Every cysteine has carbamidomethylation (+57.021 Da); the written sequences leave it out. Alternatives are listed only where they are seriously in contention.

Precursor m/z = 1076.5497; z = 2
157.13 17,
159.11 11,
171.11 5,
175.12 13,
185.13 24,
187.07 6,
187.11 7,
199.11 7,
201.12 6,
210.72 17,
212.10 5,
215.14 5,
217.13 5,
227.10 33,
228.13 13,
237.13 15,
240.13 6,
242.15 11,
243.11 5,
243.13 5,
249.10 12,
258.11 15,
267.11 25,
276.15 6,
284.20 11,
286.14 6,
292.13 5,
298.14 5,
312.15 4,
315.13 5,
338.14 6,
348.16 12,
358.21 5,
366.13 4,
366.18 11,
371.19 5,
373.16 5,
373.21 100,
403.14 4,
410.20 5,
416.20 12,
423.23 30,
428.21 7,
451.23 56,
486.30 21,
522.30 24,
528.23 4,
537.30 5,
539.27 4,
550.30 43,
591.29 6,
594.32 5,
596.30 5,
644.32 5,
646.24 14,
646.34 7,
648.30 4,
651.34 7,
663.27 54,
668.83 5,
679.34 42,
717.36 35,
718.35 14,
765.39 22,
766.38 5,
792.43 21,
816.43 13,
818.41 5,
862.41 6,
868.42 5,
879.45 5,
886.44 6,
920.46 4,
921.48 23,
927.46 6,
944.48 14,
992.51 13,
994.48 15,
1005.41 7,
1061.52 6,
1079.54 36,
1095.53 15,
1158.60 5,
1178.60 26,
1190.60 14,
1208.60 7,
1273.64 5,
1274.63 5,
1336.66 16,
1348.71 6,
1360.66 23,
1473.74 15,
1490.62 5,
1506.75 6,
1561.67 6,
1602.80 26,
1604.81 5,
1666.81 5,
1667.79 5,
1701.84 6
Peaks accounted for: 276.15 [y2 +EK], 373.21 [y3 +P], 486.30 [y4 +L], 646.34 [y5 +C], 717.36 [y6 +A], 816.43 [y7 +V], 944.48 [y8 +Q], 1158.60 [y10 +TI], 1273.64 [y11 +D], 1360.66 [y12 +S], 1473.74 [y13 +L], 1602.80 [y14 +E], 1701.84 [y15 +V], 185.13 [b2 +LA], 451.23 [b4 +EH], 550.30 [b5 +V], 679.34 [b6 +E], 792.43 [b7 +L], 879.45 [b8 +S], 994.48 [b9 +D], 1095.53 [b10 +T], 1208.60 [b11 +I], 1336.66 [b12 +Q], 668.83 [b12^2], 1506.75 [b14 +VA], 1666.81 [b15 +C], 927.46 [y8-NH3], 539.27 [b10-H2O^2], 1190.60 [b11-H2O], 157.13 [a2], 423.23 [a4], 522.30 [a5], 651.34 [a6], 171.11 [internal VA], 199.11 [internal PE-CO], 201.12 [internal LS], 215.14 [internal TI], 227.10 [internal PE], 228.13 [internal QV], 237.13 [internal HV], 242.15 [internal IQ], 243.13 [internal EL], 249.10 [internal EH-H2O], 267.11 [internal EH], 338.14 [internal AEH], 348.16 [internal EHV-H2O], 366.18 [internal EHV], 1274.63 [y11 13C]
Interpretation: LAEHVELSDTIQVACLPEK
Est. probability: 0.99
Molecular formula: C93H154N24O32S
Monoisotopic mass: 2151.0882 Da
Error: -1.5 ppm
Explained intensity: 63%
Bond coverage: 15 of 18
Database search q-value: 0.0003
Neutral mass: 2151.085 Da

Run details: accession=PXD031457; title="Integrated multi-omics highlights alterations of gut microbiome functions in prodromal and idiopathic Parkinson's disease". The sample: organism: human gut metagenome; material: feces. Protease for the digest: trypsin. MS instrument: Q Exactive HF.